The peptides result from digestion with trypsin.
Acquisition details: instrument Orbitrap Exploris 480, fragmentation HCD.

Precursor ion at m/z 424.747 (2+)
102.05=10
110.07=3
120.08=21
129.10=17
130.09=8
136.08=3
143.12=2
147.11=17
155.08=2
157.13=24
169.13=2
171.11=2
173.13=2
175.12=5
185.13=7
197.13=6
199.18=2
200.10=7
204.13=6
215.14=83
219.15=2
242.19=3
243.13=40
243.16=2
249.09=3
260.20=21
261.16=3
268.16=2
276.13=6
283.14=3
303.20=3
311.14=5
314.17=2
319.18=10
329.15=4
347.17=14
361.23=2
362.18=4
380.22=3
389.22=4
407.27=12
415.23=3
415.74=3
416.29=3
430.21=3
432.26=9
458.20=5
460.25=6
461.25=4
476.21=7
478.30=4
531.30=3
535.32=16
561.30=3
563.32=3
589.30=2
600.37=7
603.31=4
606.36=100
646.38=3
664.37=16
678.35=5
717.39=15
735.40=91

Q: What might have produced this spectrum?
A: IEAGAFLK
Est. probability: 99%

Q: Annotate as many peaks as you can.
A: 147.11: y1; 260.20: y2; 407.27: y3; 478.30: y4; 535.32: y5; 268.16: y5++; 606.36: y6; 735.40: y7; 243.13: b2; 314.17: b3; 589.30: b6; 129.10: y1-H2O; 130.09: y1-NH3; 242.19: y2-H2O; 717.39: y7-H2O; 215.14: a2; 561.30: a6; 415.74: prec-H2O++; 200.10: int(AGA); 261.16: int(FL); 276.13: int(GAF); 329.15: int(EAGA); 347.17: int(AGAF); 389.22: int(GAFL); 102.05: imm E; 120.08: imm F
Probable co-eluting peptide: ALTM(+15.99)LVGK (2+, m/z 424.75): 185.13: b2; 204.13: y2; 303.20: y3; 416.29: y4; 563.32: y5; 664.37: y6